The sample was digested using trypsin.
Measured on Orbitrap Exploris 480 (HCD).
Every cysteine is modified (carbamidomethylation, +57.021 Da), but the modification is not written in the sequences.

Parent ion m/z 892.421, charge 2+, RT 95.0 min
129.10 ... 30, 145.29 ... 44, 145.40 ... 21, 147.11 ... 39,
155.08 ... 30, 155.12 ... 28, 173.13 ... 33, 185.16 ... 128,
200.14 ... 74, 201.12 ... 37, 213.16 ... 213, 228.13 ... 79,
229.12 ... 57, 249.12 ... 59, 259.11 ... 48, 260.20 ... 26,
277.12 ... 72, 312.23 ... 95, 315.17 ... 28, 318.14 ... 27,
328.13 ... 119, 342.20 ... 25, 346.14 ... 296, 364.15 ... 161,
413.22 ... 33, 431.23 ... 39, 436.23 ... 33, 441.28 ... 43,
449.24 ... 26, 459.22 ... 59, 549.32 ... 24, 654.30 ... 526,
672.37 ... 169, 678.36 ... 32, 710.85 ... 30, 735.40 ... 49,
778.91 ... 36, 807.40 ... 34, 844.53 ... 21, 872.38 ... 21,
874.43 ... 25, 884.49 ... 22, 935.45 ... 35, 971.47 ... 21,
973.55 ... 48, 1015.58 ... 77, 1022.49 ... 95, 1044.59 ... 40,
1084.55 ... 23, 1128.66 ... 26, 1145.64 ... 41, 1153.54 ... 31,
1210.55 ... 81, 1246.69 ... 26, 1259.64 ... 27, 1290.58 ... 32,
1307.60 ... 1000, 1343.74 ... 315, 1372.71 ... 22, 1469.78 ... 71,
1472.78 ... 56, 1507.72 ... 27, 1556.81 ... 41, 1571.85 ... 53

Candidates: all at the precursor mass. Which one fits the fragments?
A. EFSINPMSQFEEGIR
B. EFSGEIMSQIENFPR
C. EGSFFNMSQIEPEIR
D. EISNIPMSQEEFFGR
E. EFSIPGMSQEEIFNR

Select E (EFSIPGMSQEEIFNR).

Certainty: confident
Peak annotations:
y11	1307.60
y11 2+	654.30
b3-H2O	346.14
b3	364.15
y8	1022.49
y10	1210.55
b2	277.12
a2	249.12
b4-H2O	459.22
b2-H2O	259.11
internal-SI	201.12
y7	935.45
y6	807.40
y3	436.23
internal-SI-CO	173.13
y5	678.36
y11-NH3	1290.58
y9	1153.54
y12 2+	710.85
internal-PG	155.08
y13	1507.72
y4	549.32
Probable co-eluting peptide: VIVEPTTAEETLQILK/2 at m/z 892.50, with y1 147.11, b2 213.16, y2 260.20, b3 312.23, y8 973.55, y9 1044.59, y10 1145.64, y11 1246.69, y12 1343.74, y13 1472.78, y14 1571.85